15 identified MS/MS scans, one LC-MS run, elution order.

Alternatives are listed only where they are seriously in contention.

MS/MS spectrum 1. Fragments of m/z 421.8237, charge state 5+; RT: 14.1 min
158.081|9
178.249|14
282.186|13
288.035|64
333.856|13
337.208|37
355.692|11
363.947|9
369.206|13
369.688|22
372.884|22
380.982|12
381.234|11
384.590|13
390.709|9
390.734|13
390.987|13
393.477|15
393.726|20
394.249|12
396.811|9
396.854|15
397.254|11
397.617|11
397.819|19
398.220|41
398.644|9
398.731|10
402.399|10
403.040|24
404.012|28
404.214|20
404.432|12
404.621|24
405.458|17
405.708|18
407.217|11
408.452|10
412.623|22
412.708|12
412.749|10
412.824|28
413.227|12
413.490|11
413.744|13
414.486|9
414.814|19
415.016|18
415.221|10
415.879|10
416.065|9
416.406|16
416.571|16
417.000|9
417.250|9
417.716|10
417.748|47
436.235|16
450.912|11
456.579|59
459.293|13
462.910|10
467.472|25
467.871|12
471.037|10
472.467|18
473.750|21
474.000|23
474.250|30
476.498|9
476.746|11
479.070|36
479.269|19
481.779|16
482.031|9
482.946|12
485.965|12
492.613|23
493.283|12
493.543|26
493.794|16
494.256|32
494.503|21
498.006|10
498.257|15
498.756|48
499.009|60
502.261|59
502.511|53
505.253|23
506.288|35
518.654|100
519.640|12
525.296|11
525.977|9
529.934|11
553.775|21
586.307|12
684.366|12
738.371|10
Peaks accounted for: 333.856 y9+++ | 369.688 b6++ | 436.235 y8++ | 456.579 y13+++ | 459.293 y4 | 479.269 b4 | 553.775 b10++ | 586.307 y11++ | 684.366 y13++ | 738.371 b6
Potential peptides:
#1 VNHKC[Carbamidomethyl]VPVGDKSSTHQKAL (probable, 90%)
PTMs: carbamidomethylation on C5
Calculated monoisotopic mass: 2104.0848 Da
Bonds covered: 6 of 18

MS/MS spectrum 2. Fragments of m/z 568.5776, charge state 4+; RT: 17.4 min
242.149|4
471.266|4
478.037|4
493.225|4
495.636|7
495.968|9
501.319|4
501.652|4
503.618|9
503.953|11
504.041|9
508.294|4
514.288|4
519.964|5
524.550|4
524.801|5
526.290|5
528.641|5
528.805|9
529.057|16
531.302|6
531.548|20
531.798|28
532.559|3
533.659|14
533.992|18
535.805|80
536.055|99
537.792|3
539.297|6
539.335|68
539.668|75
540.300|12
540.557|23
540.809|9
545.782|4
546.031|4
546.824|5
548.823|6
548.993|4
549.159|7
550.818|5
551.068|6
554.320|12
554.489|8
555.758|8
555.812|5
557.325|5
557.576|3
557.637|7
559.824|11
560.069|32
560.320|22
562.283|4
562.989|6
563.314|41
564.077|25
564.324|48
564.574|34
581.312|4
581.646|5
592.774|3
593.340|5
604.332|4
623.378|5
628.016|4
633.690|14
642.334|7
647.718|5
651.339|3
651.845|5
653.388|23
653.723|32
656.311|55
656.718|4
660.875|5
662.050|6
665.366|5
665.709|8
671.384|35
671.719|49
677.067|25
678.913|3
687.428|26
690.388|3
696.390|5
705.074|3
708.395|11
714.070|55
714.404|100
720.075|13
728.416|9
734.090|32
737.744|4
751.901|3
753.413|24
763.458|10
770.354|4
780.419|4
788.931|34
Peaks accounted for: 242.149 y2-H2O | 501.319 y12+++ | 501.652 y12+++ 13C | 503.618 b14+++ | 503.953 b14+++ 13C | 539.335 y13+++ | 539.668 y13+++ 13C | 550.818 y19++++ | 551.068 y19++++ 13C | 562.283 b11-NH3++ | 564.077 parent-H2O++++ | 564.324 parent-NH3++++ | 564.574 parent-NH3++++ 13C | 623.378 y10++ | 633.690 b17+++ | 653.388 y16+++ | 653.723 y16+++ 13C | 656.311 b7 | 671.384 b18+++ | 671.719 b18+++ 13C | 677.067 y17+++ | 678.913 y11-NH3++ | 687.428 y11++ | 696.390 b13-H2O++ | 714.070 b19+++ | 714.404 b19+++ 13C | 734.090 y19+++ | 763.458 y6 | 770.354 b8
Potential peptides:
#1 AGNAARDNKKNRIVPRHIQL (secure, 98%)
PTMs: none
Calculated monoisotopic mass: 2270.2832 Da
Bonds covered: 11 of 19

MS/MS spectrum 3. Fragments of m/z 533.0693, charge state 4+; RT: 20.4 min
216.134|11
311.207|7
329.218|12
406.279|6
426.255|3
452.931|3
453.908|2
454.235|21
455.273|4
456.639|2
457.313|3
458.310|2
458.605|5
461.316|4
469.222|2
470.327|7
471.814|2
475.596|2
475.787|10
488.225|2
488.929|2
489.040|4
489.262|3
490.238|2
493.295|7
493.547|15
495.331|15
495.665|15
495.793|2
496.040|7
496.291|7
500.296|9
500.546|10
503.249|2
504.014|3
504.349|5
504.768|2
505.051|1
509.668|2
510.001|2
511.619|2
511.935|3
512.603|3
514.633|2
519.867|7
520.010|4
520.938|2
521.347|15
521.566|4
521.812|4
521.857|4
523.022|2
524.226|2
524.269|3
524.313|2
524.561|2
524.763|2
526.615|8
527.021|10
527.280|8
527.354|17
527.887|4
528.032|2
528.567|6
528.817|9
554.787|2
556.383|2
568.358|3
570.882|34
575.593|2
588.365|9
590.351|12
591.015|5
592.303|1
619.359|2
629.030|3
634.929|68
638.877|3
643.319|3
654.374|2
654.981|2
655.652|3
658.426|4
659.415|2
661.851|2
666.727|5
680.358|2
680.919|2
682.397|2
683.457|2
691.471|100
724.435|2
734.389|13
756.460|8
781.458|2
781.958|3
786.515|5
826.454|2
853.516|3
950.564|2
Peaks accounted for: 426.255 b12+++ | 455.273 b4 | 458.605 b13+++ | 475.787 y9++ | 514.633 b15+++ | 528.567 parent-H2O++++ | 528.817 parent-NH3++++ | 568.358 b5 | 588.365 y5 | 590.351 b11++ | 591.015 b17+++ | 629.030 b18+++ | 638.877 b12++ | 659.415 y6 | 666.727 b19+++ | 680.919 y13++ | 682.397 b6 | 724.435 y14++ | 756.460 y7 | 781.458 y15++ | 781.958 y15++ 13C | 826.454 b8 | 853.516 y8 | 950.564 y9
Potential peptides:
#1 VRQAINSGKPKPPPATKNIL (secure, 99%)
PTMs: none
Calculated monoisotopic mass: 2128.2481 Da
Bonds covered: 13 of 19

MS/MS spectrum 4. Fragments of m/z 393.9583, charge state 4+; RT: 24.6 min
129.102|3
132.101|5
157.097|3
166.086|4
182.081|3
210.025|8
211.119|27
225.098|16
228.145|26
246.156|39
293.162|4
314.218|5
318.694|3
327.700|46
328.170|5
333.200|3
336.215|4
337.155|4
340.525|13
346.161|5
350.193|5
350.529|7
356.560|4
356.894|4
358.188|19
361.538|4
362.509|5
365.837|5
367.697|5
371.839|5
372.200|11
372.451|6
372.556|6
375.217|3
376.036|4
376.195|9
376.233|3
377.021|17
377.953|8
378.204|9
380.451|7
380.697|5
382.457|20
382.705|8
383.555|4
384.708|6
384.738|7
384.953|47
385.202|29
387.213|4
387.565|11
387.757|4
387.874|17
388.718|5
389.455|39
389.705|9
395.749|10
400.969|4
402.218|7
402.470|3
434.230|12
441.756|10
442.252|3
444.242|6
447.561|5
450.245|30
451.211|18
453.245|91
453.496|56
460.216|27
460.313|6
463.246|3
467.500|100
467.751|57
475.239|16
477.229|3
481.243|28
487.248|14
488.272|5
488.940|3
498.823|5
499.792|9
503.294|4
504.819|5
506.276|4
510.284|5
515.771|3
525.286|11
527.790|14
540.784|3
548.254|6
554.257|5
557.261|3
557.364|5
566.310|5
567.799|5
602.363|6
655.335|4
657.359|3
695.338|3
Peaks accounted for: 132.101 y1 | 225.098 b2 | 318.694 y6-H2O++ | 327.700 y6++ | 337.155 b6-H2O++ | 340.525 y9+++ | 346.161 b6++ | 371.839 b10+++ | 372.200 y13++++ | 372.451 y13++++ 13C | 389.455 parent-H2O++++ | 389.705 parent-NH3++++ | 441.756 y8++ | 447.561 b12+++ | 450.245 y12+++ | 451.211 b8-H2O++ | 460.216 b8++ | 460.313 y4 | 481.243 b13+++ | 510.284 y9++ | 548.254 b10-H2O++ | 554.257 b5 | 557.261 b10++ | 567.799 y10++
Potential peptides:
#1 SHTIDHLDGHKVTL (secure, 99%)
PTMs: none
Calculated monoisotopic mass: 1571.8056 Da
Bonds covered: 9 of 13

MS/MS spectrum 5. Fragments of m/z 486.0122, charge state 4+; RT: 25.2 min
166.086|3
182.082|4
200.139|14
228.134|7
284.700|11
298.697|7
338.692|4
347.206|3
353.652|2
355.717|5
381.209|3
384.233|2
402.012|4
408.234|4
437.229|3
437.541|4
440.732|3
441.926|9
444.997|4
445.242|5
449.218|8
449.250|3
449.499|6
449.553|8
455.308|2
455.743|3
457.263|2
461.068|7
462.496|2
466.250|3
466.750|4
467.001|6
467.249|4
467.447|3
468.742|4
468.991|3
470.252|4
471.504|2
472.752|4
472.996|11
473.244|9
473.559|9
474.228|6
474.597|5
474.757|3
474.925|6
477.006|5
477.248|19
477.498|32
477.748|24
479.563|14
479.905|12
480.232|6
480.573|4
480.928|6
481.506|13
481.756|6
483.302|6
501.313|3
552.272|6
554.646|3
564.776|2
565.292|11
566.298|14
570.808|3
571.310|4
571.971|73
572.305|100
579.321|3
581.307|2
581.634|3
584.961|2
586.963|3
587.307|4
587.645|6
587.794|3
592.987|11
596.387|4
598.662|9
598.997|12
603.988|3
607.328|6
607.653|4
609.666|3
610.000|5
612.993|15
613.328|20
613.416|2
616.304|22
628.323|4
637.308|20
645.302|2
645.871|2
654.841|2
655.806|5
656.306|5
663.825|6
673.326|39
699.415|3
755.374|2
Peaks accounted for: 200.139 a2 | 228.134 b2 | 298.697 b5++ | 347.206 b6-NH3++ | 355.717 b6++ | 384.233 b3 | 449.218 y12+++ | 449.553 y12+++ 13C | 455.308 a4 | 481.506 parent-H2O++++ | 481.756 parent-NH3++++ | 483.302 b4 | 552.272 y9++ | 571.971 y15+++ | 572.305 y15+++ 13C | 587.794 y10++ | 596.387 b5 | 598.662 b16+++ | 598.997 b16+++ 13C | 609.666 y16+++ | 610.000 y16+++ 13C | 616.304 y11++ | 673.326 y12++
Potential peptides:
#1 NIRVINGAARLRSQEDE (secure, 99%)
PTMs: none
Calculated monoisotopic mass: 1940.0188 Da
Bonds covered: 9 of 16

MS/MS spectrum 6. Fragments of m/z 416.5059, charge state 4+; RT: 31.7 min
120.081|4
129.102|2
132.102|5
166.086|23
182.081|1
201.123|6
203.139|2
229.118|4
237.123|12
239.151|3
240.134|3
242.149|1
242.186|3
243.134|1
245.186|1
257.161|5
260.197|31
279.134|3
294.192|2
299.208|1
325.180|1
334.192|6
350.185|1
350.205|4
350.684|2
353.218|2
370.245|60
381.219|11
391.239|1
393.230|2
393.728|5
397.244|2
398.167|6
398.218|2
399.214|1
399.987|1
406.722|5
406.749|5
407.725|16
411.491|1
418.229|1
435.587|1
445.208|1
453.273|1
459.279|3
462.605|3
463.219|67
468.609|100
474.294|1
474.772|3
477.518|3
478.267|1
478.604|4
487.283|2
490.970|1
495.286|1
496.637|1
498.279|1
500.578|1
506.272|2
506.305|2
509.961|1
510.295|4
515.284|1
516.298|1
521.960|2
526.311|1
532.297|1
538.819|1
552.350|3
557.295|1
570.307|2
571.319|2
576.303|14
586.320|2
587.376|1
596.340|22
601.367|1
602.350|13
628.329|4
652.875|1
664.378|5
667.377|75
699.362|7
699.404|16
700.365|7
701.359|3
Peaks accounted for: 129.102 y1-H2O | 242.186 y2-H2O | 260.197 y2 | 294.192 y5++ | 325.180 b6++ | 397.244 b11+++ | 418.229 b8++ | 468.609 b13+++ | 474.294 y4 | 474.772 b9++ | 506.305 b14+++ | 538.819 b10++ | 587.376 y5
Potential peptides:
#1 HRIGNASVIKIVDIK (probable, 95%)
PTMs: none
Calculated monoisotopic mass: 1661.9941 Da
Bonds covered: 7 of 14

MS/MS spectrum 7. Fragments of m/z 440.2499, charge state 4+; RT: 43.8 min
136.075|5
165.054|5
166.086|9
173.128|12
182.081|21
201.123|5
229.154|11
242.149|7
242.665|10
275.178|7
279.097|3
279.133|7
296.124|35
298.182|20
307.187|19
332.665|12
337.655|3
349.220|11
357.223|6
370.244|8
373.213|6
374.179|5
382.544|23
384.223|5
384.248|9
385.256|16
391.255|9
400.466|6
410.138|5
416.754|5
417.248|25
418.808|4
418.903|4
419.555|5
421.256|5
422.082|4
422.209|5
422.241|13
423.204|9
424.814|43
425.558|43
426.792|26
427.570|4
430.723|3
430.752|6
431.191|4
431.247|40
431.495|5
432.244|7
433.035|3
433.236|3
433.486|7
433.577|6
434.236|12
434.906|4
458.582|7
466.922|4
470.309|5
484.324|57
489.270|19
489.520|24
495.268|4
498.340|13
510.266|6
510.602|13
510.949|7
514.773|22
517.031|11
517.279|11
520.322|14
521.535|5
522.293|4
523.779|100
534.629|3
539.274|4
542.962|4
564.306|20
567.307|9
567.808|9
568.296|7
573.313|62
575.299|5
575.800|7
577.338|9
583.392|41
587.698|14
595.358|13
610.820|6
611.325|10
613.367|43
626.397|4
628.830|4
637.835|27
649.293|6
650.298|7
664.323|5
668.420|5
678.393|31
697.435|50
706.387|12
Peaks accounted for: 136.075 Y immonium | 229.154 y2 | 242.665 y4++ | 298.182 y5-H2O++ | 307.187 y5++ | 382.544 b10+++ | 385.256 y3 | 425.558 b11+++ | 458.582 b12+++ | 484.324 y4 | 495.268 b8++ | 514.773 b9-H2O++ | 523.779 b9++ | 542.962 b14+++ | 564.306 b10-H2O++ | 573.313 b10++ | 595.358 y5-H2O | 613.367 y5 | 628.830 b11-H2O++ | 637.835 b11++
Potential peptides:
#1 EKKYEPTIGVEVRPL (secure, 99%)
PTMs: none
Calculated monoisotopic mass: 1756.9723 Da
Bonds covered: 7 of 14

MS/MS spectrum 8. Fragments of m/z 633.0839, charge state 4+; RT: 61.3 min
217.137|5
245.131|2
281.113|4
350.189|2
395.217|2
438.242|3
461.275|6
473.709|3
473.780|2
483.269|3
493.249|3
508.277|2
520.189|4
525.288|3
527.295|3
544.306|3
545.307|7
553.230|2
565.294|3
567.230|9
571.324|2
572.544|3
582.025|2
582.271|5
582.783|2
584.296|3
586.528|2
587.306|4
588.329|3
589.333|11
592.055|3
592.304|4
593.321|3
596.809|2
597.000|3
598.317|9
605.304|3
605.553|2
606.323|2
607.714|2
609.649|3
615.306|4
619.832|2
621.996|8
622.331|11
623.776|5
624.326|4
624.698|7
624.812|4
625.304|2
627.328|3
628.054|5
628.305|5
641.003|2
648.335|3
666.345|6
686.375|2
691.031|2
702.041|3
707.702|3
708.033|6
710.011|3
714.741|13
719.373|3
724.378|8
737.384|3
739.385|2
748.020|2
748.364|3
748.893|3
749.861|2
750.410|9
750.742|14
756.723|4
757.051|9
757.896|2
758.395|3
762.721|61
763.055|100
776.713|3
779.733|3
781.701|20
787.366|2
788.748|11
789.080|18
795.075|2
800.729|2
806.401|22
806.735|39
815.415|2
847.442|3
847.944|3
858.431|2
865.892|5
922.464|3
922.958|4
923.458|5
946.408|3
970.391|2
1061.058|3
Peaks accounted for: 281.113 y2 | 508.277 y4 | 565.294 b17+++ | 598.317 b18+++ | 621.996 b19+++ | 622.331 b19+++ 13C | 641.003 b20+++ | 648.335 y6-H2O | 666.345 y6 | 707.702 b22+++ | 708.033 b22+++ 13C | 719.373 y7-H2O | 737.384 y7 | 750.410 b23+++ | 750.742 b23+++ 13C | 788.748 b24+++ | 789.080 b24+++ 13C | 806.401 b8-NH3 | 847.442 b17++ | 847.944 b17++ 13C | 1061.058 b22++
Potential peptides:
#1 GPRGLMPNPKAGTVTTDVAGTVKDF (probable, 90%)
PTMs: none
Calculated monoisotopic mass: 2528.3057 Da
Bonds covered: 8 of 24

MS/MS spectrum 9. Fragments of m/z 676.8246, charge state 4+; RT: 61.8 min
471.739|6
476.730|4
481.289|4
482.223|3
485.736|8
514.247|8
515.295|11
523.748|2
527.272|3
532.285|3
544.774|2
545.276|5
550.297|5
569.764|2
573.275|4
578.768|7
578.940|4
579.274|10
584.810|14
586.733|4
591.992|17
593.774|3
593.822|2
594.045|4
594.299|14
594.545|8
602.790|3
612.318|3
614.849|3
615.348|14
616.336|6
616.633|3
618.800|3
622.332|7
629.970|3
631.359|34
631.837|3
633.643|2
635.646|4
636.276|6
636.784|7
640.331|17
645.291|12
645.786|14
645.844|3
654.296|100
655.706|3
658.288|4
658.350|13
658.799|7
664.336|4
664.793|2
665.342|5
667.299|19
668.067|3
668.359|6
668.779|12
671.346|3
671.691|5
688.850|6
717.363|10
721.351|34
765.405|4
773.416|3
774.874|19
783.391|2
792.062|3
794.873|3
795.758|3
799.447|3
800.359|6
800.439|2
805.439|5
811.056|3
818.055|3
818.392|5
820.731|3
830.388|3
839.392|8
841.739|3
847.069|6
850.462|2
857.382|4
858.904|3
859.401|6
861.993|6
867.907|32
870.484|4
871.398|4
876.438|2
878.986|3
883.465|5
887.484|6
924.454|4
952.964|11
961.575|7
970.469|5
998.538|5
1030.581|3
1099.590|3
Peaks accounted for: 476.730 b9-H2O++ | 485.736 b9++ | 514.247 b10++ | 569.764 b11-H2O++ | 578.768 b11++ | 578.940 y16+++ | 579.274 b11++ 13C | 616.633 y17+++ | 635.646 y18+++ | 636.276 b12++ | 636.784 b12++ 13C | 640.331 y11++ | 664.793 b13++ | 688.850 y12++ | 717.363 y13++ | 774.874 y14++ | 800.359 b7 | 818.055 b23+++ | 818.392 b23+++ 13C | 830.388 y15-H2O++ | 839.392 y15++ | 847.069 b24+++ | 857.382 b8 | 858.904 y16-H2O++ | 859.401 y16-NH3++ | 867.907 y16++ | 924.454 y17++ | 952.964 y18++ | 970.469 b9
Potential peptides:
#1 VM[Oxidation]THDSIGLGEDGPTHQPIEHLASF (probable, 90%)
PTMs: oxidation on M2
Calculated monoisotopic mass: 2703.2599 Da
Bonds covered: 10 of 24

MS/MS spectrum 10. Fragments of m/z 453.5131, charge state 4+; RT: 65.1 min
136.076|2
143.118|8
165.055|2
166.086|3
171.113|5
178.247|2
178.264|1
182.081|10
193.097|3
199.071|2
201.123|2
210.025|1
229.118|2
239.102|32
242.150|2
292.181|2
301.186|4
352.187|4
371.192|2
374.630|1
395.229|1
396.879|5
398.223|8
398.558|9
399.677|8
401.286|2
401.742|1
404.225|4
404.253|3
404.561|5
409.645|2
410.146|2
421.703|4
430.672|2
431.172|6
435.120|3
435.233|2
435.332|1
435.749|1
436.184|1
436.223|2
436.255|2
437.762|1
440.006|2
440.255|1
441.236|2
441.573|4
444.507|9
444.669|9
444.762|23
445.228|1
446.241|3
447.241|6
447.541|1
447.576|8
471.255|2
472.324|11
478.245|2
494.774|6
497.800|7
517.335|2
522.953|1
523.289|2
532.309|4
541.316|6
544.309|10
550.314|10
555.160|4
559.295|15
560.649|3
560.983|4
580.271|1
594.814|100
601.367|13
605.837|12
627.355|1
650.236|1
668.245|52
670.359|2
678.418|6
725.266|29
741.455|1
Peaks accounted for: 292.181 y5-H2O++ | 301.186 y5++ | 401.286 y3 | 404.225 b11+++ | 404.561 b11+++ 13C | 447.241 b12+++ | 447.576 b12+++ 13C | 472.324 y4 | 497.800 b9++ | 522.953 b14+++ | 532.309 b10-H2O++ | 541.316 b10++ | 560.649 b15+++ | 560.983 b15+++ 13C | 601.367 y5 | 605.837 b11++ | 670.359 b12++
Potential peptides:
#1 KVKLPADLESEEARLL (probable, 90%)
PTMs: none
Calculated monoisotopic mass: 1810.0200 Da
Bonds covered: 7 of 15

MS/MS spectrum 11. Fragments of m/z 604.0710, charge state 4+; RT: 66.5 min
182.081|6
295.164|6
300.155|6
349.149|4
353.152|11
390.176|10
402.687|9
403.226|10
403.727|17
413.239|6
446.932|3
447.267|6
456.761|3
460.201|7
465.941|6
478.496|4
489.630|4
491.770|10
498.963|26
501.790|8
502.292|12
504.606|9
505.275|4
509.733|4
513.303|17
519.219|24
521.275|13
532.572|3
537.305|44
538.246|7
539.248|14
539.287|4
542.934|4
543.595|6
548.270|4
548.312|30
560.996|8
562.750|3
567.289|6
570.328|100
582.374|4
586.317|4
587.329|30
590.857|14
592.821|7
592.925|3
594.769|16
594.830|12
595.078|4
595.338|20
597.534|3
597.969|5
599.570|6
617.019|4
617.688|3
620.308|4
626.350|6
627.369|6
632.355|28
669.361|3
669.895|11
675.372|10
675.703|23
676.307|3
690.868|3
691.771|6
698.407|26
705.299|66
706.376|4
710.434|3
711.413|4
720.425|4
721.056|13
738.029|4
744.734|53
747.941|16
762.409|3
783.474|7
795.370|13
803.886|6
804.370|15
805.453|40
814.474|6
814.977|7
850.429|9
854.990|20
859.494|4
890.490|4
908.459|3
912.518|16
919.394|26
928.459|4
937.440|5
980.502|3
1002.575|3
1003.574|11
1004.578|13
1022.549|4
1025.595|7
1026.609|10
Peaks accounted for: 182.081 y1 | 353.152 y5++ | 390.176 y3 | 402.687 y6++ | 446.932 b12+++ | 460.201 y7++ | 465.941 b13+++ | 498.963 b14+++ | 509.733 y8++ | 519.219 y4 | 537.305 b15+++ | 538.246 y9++ | 570.328 b16+++ | 599.570 parent-H2O++++ | 632.355 b17+++ | 669.895 b12++ | 675.372 b18+++ | 675.703 b18+++ 13C | 698.407 b13++ | 705.299 y5 | 721.056 b19+++ | 744.734 b20+++ | 747.941 b14++ | 804.370 y6 | 805.453 b15++ | 854.990 b16++ | 919.394 y7
Potential peptides:
#1 TTDKTRRGVPILGVDVWEHAY (probable, 90%)
PTMs: none
Calculated monoisotopic mass: 2412.2550 Da
Bonds covered: 9 of 20

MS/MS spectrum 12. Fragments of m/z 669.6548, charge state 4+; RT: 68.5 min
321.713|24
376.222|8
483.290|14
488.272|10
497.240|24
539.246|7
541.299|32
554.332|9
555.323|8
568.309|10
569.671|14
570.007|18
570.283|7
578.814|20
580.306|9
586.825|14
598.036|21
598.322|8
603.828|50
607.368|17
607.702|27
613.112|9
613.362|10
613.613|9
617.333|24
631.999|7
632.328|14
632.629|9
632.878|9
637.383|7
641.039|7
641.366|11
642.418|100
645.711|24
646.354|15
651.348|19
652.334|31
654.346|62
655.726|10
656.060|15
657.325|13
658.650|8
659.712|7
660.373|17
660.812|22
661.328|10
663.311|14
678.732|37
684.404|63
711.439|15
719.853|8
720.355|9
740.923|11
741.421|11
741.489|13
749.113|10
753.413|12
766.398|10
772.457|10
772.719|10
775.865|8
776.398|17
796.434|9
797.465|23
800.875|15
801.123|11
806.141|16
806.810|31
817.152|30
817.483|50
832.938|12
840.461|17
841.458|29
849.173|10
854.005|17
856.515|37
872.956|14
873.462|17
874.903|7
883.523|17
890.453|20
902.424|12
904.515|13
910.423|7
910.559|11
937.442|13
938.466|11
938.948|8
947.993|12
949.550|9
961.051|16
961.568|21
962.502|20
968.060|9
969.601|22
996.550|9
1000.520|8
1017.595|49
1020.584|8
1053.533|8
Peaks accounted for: 321.713 y6++ | 569.671 b16+++ | 570.007 b16+++ 13C | 607.368 b17+++ | 607.702 b17+++ 13C | 613.112 y23++++ | 613.362 y23++++ 13C | 613.613 y23++++ 13C2 | 642.418 y6 | 645.711 b18+++ | 655.726 y18+++ | 656.060 y18+++ 13C | 678.732 b19+++ | 711.439 b7 | 740.923 b14++ | 741.421 b14++ 13C | 741.489 y7 | 772.457 b22+++ | 797.465 b15++ | 806.141 b23+++ | 817.152 y23+++ | 817.483 y23+++ 13C | 854.005 b16++ | 856.515 y8 | 883.523 y16++ | 968.060 b18++ | 969.601 y9 | 1017.595 b19++
Potential peptides:
#1 LIAVKGEAKPTDKEIIIDVPLATKL (probable, 90%)
PTMs: none
Calculated monoisotopic mass: 2674.5885 Da
Bonds covered: 11 of 24

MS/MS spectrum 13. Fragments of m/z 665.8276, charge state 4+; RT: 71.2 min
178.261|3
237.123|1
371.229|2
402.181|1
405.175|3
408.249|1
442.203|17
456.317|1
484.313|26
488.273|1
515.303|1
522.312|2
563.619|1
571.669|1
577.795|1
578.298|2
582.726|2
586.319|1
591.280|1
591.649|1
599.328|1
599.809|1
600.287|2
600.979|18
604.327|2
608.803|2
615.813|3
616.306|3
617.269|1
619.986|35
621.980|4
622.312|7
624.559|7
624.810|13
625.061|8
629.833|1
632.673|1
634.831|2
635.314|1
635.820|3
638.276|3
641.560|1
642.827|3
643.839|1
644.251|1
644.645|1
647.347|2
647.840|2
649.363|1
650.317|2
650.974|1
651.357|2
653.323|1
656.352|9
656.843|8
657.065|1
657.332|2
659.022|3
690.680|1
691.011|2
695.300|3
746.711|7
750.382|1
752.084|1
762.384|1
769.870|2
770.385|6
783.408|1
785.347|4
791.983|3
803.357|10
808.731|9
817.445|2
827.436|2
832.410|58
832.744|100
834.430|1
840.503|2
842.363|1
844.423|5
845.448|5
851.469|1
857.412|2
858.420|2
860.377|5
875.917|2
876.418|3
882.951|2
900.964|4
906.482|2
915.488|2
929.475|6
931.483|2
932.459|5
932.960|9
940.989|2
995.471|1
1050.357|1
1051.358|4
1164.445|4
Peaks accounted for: 237.123 y2 | 405.175 y4-H2O | 591.280 y6 | 600.979 b16+++ | 619.986 b17+++ | 690.680 b19+++ | 691.011 b19+++ 13C | 746.711 b21+++ | 770.385 b22+++ | 785.347 y8-H2O | 803.357 y8 | 808.731 b23+++ | 832.410 b24+++ | 832.744 b24+++ 13C | 842.363 y9-H2O | 844.423 b15++ | 858.420 y24+++ | 860.377 y9 | 900.964 b16++ | 929.475 b17++
Potential peptides:
#1 SKEEKKDLEGTALEELGPDPAADAF (probable, 90%)
PTMs: none
Calculated monoisotopic mass: 2659.2865 Da
Bonds covered: 9 of 24

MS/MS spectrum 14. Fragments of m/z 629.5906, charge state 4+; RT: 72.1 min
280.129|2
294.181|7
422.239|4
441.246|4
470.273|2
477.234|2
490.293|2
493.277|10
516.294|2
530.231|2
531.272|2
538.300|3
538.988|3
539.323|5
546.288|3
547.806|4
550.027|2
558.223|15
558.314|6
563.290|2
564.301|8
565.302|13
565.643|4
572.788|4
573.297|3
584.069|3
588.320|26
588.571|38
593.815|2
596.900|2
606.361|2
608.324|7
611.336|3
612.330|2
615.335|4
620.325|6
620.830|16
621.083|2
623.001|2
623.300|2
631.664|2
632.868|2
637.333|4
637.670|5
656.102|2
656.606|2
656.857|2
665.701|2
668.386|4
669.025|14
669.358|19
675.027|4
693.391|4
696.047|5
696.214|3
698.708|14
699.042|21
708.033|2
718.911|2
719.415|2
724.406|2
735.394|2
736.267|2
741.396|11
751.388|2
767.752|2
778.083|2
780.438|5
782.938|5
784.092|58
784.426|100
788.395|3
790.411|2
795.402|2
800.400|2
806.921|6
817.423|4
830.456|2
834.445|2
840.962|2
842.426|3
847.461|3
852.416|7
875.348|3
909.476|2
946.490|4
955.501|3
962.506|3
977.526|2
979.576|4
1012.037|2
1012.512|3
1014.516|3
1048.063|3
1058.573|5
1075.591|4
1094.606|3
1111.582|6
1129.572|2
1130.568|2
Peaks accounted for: 294.181 y2 | 422.239 y3 | 493.277 y4 | 531.272 y9-H2O++ | 565.302 b17+++ | 606.361 y5 | 608.324 b18+++ | 632.868 b13++ | 637.333 b19+++ | 637.670 b19+++ 13C | 668.386 b14++ | 675.027 b20+++ | 693.391 y6 | 698.708 b21+++ | 699.042 b21+++ 13C | 718.911 b15++ | 719.415 b15++ 13C | 741.396 b22+++ | 782.938 b16++ | 784.092 b23+++ | 784.426 b23+++ 13C | 788.395 y14-H2O++ | 847.461 b17++ | 946.490 b19-H2O++ | 955.501 b19++ | 1012.037 b20++ | 1111.582 b22++
Potential peptides:
#1 KAAAPDALIAKVDATQEESLAQKF (probable, 90%)
PTMs: none
Calculated monoisotopic mass: 2514.3330 Da
Bonds covered: 11 of 23

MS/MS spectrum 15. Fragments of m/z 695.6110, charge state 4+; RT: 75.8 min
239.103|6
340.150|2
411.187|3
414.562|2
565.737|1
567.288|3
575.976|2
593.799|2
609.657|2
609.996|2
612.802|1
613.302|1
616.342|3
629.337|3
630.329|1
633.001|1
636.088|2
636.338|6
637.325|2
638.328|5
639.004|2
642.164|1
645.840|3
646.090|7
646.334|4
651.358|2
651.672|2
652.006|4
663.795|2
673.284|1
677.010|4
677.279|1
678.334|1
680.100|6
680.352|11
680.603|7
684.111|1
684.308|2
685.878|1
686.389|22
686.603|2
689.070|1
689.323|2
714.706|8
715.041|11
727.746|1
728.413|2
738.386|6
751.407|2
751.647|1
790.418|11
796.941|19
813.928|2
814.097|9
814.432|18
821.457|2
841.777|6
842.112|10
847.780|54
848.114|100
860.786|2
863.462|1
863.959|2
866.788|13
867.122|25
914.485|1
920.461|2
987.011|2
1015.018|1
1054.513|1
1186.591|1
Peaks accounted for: 239.103 y2 | 340.150 y3 | 411.187 y4 | 567.288 y5 | 575.976 b15+++ | 609.657 b16+++ | 609.996 b16+++ 13C | 638.328 y6 | 677.010 b18+++ | 714.706 b19+++ | 715.041 b19+++ 13C | 738.386 b20+++ | 751.407 y7 | 790.418 b21+++ | 813.928 b14++ | 814.097 b22+++ | 814.432 b22+++ 13C | 847.780 b23+++ | 848.114 b23+++ 13C | 863.462 b15++ | 863.959 b15++ 13C | 866.788 b24+++ | 867.122 b24+++ 13C | 1015.018 b18++ | 1054.513 y10
Potential peptides:
#1 KNRKGLSQLEVEDEVTSDLARATGY (probable, 90%)
PTMs: none
Calculated monoisotopic mass: 2778.4148 Da
Bonds covered: 10 of 24

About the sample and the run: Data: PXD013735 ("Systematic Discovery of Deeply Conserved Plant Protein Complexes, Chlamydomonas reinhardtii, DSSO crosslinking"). Taxon: Chlamydomonas reinhardtii. Sample details: run type: fraction series; strain: UTEX 90; material: whole-cell native extract; treatment: DSSO crosslinking (0.5 mM, 1 hour); extract: size exclusion chromatography fraction of native extract; fraction: SEC fraction 15. Digested with chymotrypsin. Mass spectrometer Orbitrap Fusion Lumos, fragmentation CID.